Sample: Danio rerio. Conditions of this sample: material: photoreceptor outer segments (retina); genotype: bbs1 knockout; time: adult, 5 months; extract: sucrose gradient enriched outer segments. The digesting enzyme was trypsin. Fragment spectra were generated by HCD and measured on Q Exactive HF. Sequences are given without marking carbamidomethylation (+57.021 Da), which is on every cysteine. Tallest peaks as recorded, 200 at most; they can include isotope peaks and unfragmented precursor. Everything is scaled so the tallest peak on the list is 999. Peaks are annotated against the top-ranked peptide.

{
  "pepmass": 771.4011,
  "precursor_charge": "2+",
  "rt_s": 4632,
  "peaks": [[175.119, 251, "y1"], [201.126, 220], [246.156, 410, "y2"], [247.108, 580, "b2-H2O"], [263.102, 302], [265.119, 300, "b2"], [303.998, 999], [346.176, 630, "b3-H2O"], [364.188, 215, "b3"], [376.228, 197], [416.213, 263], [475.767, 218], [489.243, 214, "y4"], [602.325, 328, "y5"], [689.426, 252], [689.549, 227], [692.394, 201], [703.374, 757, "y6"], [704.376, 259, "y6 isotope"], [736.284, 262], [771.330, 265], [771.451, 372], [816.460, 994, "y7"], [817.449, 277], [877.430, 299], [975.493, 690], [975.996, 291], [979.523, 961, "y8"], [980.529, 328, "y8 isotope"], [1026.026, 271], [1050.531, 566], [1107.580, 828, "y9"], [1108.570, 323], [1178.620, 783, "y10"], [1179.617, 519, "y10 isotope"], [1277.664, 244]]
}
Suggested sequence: YTVAQYLTLQDAR
Confidence in the match: 0.99
Modified residues: none
Chemical formula: C69H108N18O22
Calculated monoisotopic mass: 1540.7886 Da
Neutral mass: 1540.788 Da